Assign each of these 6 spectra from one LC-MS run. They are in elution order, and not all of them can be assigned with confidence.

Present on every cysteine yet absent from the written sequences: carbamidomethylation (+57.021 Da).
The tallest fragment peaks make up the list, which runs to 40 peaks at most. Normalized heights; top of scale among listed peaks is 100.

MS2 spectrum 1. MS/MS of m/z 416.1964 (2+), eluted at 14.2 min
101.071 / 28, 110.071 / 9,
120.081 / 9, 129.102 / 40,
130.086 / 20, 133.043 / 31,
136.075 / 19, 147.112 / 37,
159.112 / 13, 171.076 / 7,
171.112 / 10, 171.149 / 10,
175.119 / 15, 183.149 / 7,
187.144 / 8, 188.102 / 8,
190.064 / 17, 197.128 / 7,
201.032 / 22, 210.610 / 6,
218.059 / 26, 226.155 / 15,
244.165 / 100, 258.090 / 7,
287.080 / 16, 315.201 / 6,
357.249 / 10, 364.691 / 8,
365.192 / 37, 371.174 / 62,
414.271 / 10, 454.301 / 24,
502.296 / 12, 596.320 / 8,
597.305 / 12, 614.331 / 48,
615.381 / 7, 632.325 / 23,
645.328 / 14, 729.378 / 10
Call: GCCPLPK
Confidence in the match: 0.99
Assigned peaks: 147.112 y1 | 244.165 y2 | 357.249 y3 | 454.301 y4 | 614.331 y5 | 218.059 b2 | 129.102 y1-H2O | 130.086 y1-NH3 | 226.155 y2-H2O | 597.305 y5-NH3 | 190.064 a2 | 371.174 internal-CPL | 133.043 imm. C(cam)

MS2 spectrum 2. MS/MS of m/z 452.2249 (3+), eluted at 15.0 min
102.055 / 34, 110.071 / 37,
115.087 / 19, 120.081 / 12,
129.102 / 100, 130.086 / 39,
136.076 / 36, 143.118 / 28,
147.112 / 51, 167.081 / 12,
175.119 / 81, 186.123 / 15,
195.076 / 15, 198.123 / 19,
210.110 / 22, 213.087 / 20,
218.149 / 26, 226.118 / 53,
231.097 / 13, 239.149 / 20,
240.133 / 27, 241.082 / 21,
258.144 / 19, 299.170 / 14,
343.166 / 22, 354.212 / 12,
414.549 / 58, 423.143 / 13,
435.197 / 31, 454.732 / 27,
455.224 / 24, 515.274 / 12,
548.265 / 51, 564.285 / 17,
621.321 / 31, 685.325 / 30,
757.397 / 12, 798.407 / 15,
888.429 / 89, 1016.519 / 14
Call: EEAVQLHN(deam)GQTK
Confidence in the match: 0.75
Other possibilities: EEAVQLHNGQ(deam)TK (0.05)
Assigned peaks (best match): 147.112 y1 | 548.265 y5 | 685.325 y6 | 343.166 y6++ | 798.407 y7 | 129.102 y1-H2O | 130.086 y1-NH3 | 454.732 y8-H2O++ | 455.224 y8-NH3++ | 241.082 b2-H2O | 102.055 a1 | 231.097 a2 | 299.170 internal-AVQ | 110.071 imm. H

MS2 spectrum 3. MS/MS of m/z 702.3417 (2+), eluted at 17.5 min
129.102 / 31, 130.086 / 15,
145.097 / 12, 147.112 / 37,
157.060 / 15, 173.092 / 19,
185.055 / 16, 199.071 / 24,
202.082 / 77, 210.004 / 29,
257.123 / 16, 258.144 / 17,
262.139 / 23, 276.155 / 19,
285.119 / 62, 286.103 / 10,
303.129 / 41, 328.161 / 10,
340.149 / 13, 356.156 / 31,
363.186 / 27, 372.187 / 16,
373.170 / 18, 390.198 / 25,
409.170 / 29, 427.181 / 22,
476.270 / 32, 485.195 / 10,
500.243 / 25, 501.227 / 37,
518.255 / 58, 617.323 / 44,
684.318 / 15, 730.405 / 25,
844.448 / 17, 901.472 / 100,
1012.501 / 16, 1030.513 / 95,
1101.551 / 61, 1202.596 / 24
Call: SNTAEGNLVQQDK
Confidence in the match: 0.99
Assigned peaks: 147.112 y1 | 262.139 y2 | 390.198 y3 | 518.255 y4 | 617.323 y5 | 730.405 y6 | 844.448 y7 | 901.472 y8 | 1030.513 y9 | 1101.551 y10 | 1202.596 y11 | 202.082 b2 | 303.129 b3 | 129.102 y1-H2O | 130.086 y1-NH3 | 372.187 y3-H2O | 373.170 y3-NH3 | 500.243 y4-H2O | 501.227 y4-NH3 | 1012.501 y9-H2O | 185.055 b2-NH3 | 285.119 b3-H2O | 286.103 b3-NH3 | 356.156 b4-H2O | 485.195 b5-H2O | 145.097 internal-TA-CO | 173.092 internal-TA | 257.123 internal-QQ

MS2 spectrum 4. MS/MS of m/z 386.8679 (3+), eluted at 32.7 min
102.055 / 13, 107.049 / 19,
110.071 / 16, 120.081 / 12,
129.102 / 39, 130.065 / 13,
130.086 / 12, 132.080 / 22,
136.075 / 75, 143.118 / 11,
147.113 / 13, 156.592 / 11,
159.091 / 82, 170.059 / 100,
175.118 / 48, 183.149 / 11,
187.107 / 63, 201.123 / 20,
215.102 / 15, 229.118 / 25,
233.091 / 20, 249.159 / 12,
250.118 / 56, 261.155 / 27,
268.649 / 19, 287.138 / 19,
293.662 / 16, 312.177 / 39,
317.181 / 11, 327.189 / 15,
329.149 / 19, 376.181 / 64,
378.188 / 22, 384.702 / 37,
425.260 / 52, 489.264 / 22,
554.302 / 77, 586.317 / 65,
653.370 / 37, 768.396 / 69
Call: NYIDVE(me)VHR
Confidence in the match: 0.50
Assigned peaks: 175.118 y1 | 312.177 y2 | 156.592 y2++ | 554.302 y4 | 653.370 y5 | 327.189 y5++ | 768.396 y6 | 384.702 y6++ | 268.649 y4-H2O++ | 250.118 a2 | 110.071 imm. H | 136.075 imm. Y

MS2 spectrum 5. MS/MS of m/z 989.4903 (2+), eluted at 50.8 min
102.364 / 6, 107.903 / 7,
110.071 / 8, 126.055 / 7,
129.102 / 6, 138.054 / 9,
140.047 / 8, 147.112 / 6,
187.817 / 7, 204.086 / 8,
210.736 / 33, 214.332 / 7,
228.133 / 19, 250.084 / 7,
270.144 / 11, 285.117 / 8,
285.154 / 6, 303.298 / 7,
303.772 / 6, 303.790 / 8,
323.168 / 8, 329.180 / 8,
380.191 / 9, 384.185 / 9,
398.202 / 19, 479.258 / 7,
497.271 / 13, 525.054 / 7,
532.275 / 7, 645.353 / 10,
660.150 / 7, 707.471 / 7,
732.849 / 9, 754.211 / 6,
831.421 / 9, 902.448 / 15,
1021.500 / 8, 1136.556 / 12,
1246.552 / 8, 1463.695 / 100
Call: LNTSVPTESFAGEINGE(me)AK
Confidence in the match: 0.85
Assigned peaks: 147.112 y1 | 532.275 y5 | 645.353 y6 | 831.421 y8 | 902.448 y9 | 1136.556 y11 | 1463.695 y14 | 228.133 b2 | 329.180 b3 | 129.102 y1-H2O | 398.202 b4-H2O | 497.271 b5-H2O | 285.154 internal-ING

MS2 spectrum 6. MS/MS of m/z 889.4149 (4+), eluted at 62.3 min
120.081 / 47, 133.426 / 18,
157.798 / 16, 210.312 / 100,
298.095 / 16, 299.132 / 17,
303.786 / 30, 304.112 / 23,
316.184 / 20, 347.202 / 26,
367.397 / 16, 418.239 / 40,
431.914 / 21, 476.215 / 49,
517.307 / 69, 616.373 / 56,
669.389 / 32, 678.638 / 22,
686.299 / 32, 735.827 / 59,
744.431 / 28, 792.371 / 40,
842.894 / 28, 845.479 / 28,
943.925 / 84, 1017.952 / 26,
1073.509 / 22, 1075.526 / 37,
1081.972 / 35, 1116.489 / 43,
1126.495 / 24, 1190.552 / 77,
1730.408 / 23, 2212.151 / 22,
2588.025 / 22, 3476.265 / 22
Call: VADFEAHRDDSQVITSDFESLDDDTQVVATAR picked at isotope +2
Confidence in the match: 0.90
Assigned peaks: 347.202 y3 | 418.239 y4 | 517.307 y5 | 616.373 y6 | 744.431 y7 | 845.479 y8 | 1075.526 y10 | 1190.552 y11 | 686.299 b12++ | 735.827 b13++ | 792.371 b14++ | 842.894 b15++ | 943.925 b17++ | 678.638 b18+++ | 1081.972 b19++ | 1116.489 b20-H2O++ | 304.112 internal-TSD | 120.081 imm. F

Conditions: The sample was prepared from Actinia fragacea. Sample details: extract: SDT buffer protein extract, trypsin digest. The peptides come from proteins digested with trypsin. MS/MS on Q Exactive HF, fragmentation by HCD.